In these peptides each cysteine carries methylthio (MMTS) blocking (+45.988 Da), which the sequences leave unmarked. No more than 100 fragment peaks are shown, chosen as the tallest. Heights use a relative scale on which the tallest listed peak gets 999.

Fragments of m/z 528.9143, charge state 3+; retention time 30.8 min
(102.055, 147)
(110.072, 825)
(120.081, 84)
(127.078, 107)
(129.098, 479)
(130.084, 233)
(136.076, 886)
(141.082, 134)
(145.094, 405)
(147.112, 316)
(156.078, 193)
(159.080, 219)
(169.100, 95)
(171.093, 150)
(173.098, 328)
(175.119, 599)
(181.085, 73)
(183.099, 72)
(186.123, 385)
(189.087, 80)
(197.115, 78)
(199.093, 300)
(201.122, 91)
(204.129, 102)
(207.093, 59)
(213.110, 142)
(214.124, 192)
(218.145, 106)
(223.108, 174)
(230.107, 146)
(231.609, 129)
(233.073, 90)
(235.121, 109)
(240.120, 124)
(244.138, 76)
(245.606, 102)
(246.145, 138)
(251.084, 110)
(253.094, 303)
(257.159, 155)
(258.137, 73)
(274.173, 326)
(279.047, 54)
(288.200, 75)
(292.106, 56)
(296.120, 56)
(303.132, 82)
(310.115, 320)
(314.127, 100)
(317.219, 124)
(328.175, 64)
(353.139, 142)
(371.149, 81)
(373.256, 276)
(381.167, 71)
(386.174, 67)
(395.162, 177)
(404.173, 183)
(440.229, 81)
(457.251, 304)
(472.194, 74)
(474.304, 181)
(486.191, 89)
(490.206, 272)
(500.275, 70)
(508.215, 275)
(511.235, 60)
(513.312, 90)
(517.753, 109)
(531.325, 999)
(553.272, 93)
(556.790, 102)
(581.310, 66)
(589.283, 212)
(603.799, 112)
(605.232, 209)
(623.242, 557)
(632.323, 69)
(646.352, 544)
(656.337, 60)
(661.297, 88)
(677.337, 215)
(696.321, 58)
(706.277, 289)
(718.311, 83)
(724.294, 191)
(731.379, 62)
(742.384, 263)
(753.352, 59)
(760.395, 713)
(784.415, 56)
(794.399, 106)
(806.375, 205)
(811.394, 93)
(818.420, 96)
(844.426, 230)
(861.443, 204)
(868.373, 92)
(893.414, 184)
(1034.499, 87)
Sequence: HN(deam)GPTDTTNDGTVVR
Probability: 0.98
Next best: -
Mods: deamidation on N2
Chemical formula: C63H101N21O27
Mass error: +2.2 ppm
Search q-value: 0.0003
Observed mass: 1583.721 Da
Stretches of unproven order: H1-N2, P4-T5
Explained peaks: 531.325 y5, 110.072 imm(H), 760.395 y7, 175.119 y1, 623.242 b6, 646.352 y6, 310.115 b3, 253.094 b2, 706.277 b7-H2O, 373.256 y3, 508.215 b5, 490.206 b5-H2O, 742.384 y7-H2O, 605.232 b6-H2O, 861.443 y8, 724.294 b7, 474.304 y4, 257.159 y2-NH3, 245.606 b5-H2O++, 201.122 int. TV, 513.312 y5-H2O, 292.106 b3-H2O

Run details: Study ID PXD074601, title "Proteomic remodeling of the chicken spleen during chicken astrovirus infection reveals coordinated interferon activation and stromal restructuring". Taxonomy: Gallus gallus. The proteins were cleaved with trypsin. Recorded on Q Exactive.